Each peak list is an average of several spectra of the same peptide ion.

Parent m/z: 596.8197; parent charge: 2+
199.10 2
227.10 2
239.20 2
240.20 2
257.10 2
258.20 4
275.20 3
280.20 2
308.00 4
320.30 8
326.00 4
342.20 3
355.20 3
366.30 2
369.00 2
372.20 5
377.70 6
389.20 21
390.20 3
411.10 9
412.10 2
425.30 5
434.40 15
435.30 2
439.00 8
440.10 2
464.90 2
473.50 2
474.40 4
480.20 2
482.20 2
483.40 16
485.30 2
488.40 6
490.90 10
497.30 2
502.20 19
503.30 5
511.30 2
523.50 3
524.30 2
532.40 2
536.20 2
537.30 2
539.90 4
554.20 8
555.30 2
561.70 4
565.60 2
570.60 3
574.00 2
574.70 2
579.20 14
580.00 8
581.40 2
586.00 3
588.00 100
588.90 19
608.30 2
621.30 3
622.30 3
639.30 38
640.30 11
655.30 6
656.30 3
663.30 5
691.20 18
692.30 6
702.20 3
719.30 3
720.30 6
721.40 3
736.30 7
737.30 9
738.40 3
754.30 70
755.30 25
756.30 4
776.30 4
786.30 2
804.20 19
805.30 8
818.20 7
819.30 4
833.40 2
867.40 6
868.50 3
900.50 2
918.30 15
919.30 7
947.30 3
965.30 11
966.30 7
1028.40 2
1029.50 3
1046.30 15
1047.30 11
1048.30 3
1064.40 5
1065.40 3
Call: Q[-17.0265]TLIDHLNQK (confidence 99%)
Mods: cyclisation to pyroglutamate on Q1; Molecular formula: C52H85N15O17; Calculated mass: 1191.6248 Da; Share of listed intensity explained: 65%; Protein match: Translation initiation factor IF-2 (infB, P0A705); Location: 43-52; Protein's organism: Escherichia coli
Ion assignments: 257.10 is y2-H2O, 275.20 is y2, 308.00 is b3-H2O, 326.00 is b3, 389.20 is y3, 390.20 is y3 iso1, 411.10 is a4, 434.40 is y7 2+, 439.00 is b4, 440.10 is b4 iso1, 490.90 is y8 2+, 502.20 is y4, 503.30 is y4 iso1, 536.20 is b5-H2O, 554.20 is b5, 555.30 is b5 iso1, 588.00 is prec-H2O 2+, 639.30 is y5, 640.30 is y5 iso1, 691.20 is b6, 692.30 is b6 iso1, 736.30 is y6-H2O, 737.30 is y6-NH3, 738.40 is y6-NH3 iso1, 754.30 is y6, 755.30 is y6 iso1, 786.30 is b7-H2O, 804.20 is b7, 805.30 is b7 iso1, 867.40 is y7, 868.50 is y7 iso1, 918.30 is b8, 919.30 is b8 iso1, 1028.40 is b9-H2O, 1046.30 is b9, 1047.30 is b9 iso1

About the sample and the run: The sample was sourced from Escherichia coli. For these spectra the fragmentation method was CID. Fragments were measured at unit resolution, so match them within 0.5 m/z.